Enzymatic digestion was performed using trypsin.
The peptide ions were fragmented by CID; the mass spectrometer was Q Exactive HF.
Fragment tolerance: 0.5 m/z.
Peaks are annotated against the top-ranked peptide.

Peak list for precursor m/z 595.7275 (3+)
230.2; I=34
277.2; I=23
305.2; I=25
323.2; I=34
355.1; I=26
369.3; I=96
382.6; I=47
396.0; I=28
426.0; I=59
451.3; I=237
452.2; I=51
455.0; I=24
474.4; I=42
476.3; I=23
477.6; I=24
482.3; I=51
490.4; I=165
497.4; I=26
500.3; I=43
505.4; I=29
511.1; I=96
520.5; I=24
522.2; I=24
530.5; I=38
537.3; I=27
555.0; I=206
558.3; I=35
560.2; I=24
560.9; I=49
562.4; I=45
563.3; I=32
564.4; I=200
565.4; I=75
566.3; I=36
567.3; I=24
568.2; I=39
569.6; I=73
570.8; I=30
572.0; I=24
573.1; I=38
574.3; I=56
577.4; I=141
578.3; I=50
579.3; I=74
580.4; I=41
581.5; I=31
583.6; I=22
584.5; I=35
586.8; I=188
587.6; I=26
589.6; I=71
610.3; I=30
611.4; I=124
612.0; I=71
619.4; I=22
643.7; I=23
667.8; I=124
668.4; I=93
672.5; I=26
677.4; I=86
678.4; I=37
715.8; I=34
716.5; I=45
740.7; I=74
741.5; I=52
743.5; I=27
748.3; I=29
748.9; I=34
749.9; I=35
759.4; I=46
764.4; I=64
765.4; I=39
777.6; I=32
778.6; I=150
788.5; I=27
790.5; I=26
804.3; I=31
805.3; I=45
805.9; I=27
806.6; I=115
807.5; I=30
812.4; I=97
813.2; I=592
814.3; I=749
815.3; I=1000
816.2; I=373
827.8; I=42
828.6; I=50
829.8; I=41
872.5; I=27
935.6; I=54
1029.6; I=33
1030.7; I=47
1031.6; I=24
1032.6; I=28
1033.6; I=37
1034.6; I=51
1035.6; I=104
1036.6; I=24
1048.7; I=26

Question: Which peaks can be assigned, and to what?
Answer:
- 451.3: y1 +K[+304.2071]
- 564.4: y2 +L
- 677.4: y3 +I
- 806.6: y4 +E
- 935.6: y5 +E
- 1048.7: y6 +I
- 369.3: b1(2+) +[+304.2071]-K[+304.2071]
- 490.4: b3(2+) +IE
- 555.0: b4(2+) +E
- 611.4: b5(2+) +I
- 667.8: b6(2+) +L
- 452.2: y1 isotope
- 565.4: y2 isotope
- 678.4: y3 isotope
- 807.5: y4 isotope

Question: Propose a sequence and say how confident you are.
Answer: [+304.2071]-K[+304.2071]IEEILK[+304.2071], 0.99

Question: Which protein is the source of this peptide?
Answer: Protein TASOR (TASOR, Q9UK61), residues 1031 to 1037.

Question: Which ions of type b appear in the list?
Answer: b1, b3, b4, b5 and b6.